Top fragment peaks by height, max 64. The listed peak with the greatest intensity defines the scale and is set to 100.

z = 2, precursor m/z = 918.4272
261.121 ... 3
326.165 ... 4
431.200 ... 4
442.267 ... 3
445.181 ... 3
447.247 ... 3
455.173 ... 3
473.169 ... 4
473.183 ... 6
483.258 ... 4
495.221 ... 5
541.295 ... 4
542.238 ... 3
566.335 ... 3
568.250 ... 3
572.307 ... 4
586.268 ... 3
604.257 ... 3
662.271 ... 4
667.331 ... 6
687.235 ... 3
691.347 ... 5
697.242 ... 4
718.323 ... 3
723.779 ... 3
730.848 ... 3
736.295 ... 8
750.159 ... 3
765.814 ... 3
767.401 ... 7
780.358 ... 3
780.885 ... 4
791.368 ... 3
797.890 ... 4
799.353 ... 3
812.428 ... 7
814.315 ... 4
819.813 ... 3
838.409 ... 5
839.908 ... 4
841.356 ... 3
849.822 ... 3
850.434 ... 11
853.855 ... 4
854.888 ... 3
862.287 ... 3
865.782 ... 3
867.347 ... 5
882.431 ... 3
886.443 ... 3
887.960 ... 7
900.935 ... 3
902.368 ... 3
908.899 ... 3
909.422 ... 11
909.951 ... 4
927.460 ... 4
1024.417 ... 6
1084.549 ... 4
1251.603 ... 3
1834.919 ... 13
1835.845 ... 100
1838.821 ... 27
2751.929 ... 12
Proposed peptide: C(cam)PSQLLLDEDGLTC(cam)SK
Estimated confidence: 90%
PTMs: carbamidomethylation on C1 and carbamidomethylation on C14
Chemical formula: C75H126N20O29S2
Precursor mass error: -2.3 ppm
Share of listed intensity explained: 40%
Residues the ladder does not order: P2-Q4, D10-L12, T13-K16
Explained peaks: 495.221 [y4]; 780.358 [y7]; 1024.417 [y9]; 838.409 [y15++]; 473.183 [b4]; 586.268 [b5]; 812.428 [b7]; 927.460 [b8]; 780.885 [y14-H2O++]; 455.173 [b4-H2O]; 568.250 [b5-H2O]; 909.422 [precursor-H2O++]; 1835.845 [precursor]

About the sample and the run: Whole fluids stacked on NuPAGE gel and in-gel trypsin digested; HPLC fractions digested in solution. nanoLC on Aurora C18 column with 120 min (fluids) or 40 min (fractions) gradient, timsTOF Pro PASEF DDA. The protease here was trypsin. Instrument = timsTOF Pro.